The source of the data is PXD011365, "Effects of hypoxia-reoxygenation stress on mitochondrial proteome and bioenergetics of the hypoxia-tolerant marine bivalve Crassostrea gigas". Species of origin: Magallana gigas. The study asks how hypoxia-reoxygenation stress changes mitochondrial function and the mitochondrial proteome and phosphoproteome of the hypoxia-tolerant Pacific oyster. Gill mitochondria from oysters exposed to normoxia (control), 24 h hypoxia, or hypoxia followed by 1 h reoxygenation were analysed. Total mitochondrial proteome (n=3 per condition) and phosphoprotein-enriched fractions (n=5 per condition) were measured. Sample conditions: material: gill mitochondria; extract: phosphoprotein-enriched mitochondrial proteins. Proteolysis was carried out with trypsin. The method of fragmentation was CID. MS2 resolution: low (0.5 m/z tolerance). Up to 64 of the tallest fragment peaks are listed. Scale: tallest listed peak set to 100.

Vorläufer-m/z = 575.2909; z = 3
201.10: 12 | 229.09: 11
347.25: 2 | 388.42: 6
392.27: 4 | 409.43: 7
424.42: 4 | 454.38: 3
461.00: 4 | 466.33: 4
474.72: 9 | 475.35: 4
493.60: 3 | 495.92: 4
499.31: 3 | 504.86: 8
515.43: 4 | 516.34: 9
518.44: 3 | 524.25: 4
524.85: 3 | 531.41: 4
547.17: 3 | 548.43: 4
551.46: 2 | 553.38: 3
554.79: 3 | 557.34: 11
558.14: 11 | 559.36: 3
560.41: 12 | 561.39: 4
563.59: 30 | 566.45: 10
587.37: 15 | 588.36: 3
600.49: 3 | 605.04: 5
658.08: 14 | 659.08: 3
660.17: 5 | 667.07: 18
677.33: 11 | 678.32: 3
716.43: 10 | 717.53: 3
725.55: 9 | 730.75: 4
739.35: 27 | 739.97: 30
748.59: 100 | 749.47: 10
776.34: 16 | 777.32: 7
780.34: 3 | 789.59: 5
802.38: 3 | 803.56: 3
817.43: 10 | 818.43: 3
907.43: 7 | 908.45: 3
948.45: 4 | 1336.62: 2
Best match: DLYDGLVMTEAQLQK
Probability: 99%
Modifications: none | Calculated mass: 1722.8498 Da | Precursor mass error: +0.6 ppm | Intensity explained: 66% | Bond coverage: 11 of 14 | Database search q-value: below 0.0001 | Order taken from the database: D1-L2, D4-L6
Peaks accounted for:
201.10: 12 "a2+" | 229.09: 11 "b2+"
347.25: 2 "?" | 388.42: 6 "y3+"
392.27: 4 "b3+" | 409.43: 7 "y7++"
424.42: 4 "?" | 454.38: 3 "b8++"
461.00: 4 "?" | 466.33: 4 "?"
474.72: 9 "y8++" | 475.35: 4 "?"
493.60: 3 "?" | 495.92: 4 "?"
499.31: 3 "y4-NH3+" | 504.86: 8 "b9++"
515.43: 4 "?" | 516.34: 9 "y4+"
518.44: 3 "?" | 524.25: 4 "y9++"
524.85: 3 "?" | 531.41: 4 "?"
547.17: 3 "?" | 548.43: 4 "?"
551.46: 2 "?" | 553.38: 3 "?"
554.79: 3 "?" | 557.34: 11 "?"
558.14: 11 "?" | 559.36: 3 "?"
560.41: 12 "b10-H2O++" | 561.39: 4 "?"
563.59: 30 "?" | 566.45: 10 "?"
587.37: 15 "y5+" | 588.36: 3 "y5+ 13C"
600.49: 3 "?" | 605.04: 5 "?"
658.08: 14 "y12-H2O++" | 659.08: 3 "?"
660.17: 5 "?" | 667.07: 18 "y12++"
677.33: 11 "b6+" | 678.32: 3 "b6+ 13C"
716.43: 10 "y6+" | 717.53: 3 "y6+ 13C"
725.55: 9 "b13++" | 730.75: 4 "?"
739.35: 27 "y13-H2O++" | 739.97: 30 "?"
748.59: 100 "y13++" | 749.47: 10 "?"
776.34: 16 "b7+" | 777.32: 7 "b7+ 13C"
780.34: 3 "b14-H2O++" | 789.59: 5 "b14++"
802.38: 3 "?" | 803.56: 3 "?"
817.43: 10 "y7+" | 818.43: 3 "y7+ 13C"
907.43: 7 "b8+" | 908.45: 3 "b8+ 13C"
948.45: 4 "y8+" | 1336.62: 2 "b12+"